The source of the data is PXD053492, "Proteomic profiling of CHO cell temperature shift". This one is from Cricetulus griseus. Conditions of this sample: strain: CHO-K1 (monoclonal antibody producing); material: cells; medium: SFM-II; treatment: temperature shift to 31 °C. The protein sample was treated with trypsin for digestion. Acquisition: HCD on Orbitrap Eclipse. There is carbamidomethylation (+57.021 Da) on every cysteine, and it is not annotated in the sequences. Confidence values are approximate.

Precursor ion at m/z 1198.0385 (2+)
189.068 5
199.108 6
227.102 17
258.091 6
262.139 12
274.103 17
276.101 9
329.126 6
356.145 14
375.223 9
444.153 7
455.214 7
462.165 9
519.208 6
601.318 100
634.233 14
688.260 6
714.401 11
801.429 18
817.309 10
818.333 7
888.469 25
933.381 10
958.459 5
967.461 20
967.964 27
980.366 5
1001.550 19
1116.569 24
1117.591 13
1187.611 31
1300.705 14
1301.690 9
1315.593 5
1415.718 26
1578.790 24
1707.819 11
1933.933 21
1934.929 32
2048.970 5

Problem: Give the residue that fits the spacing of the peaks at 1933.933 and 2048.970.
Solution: The gap equals 115.037 and corresponds to aspartate (D), which has a residue mass of 115.027.

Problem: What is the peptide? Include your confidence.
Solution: GMSADPEEYDLADLSSLPEIDK, probability 0.99

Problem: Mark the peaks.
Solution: {"y5": 601.318, "y17 isotope": 1934.929, "y11": 1187.611, "y17++ isotope": 967.964, "y13": 1415.718, "y8": 888.469, "y10": 1116.569, "y14": 1578.790, "y17": 1933.933, "y17++": 967.461, "y9": 1001.550, "y7": 801.429, "int PE": 227.102, "int SAD": 274.103, "y12": 1300.705, "int PEE": 356.145, "int PEEYD": 634.233, "y2": 262.139, "y15": 1707.819, "y6": 714.401, "b8": 817.309, "b5": 462.165, "b3": 276.101, "y3": 375.223, "int PEID": 455.214, "b5-H2O": 444.153, "b7": 688.260, "b4-H2O": 329.126, "int PEEY": 519.208, "b3-H2O": 258.091, "int PE-CO": 199.108, "b9": 980.366, "b2": 189.068, "y18": 2048.970, "y17-H2O++": 958.459}

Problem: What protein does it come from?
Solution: NADPH--hemoprotein reductase (H671_4g12242, A0A061I6Y1), residues 299 to 320; number of other genes with the same peptide: 2.

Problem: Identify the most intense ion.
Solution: What appears at m/z 601.318 is y5, namely the last 5 residues (PEIDK), charge 1+.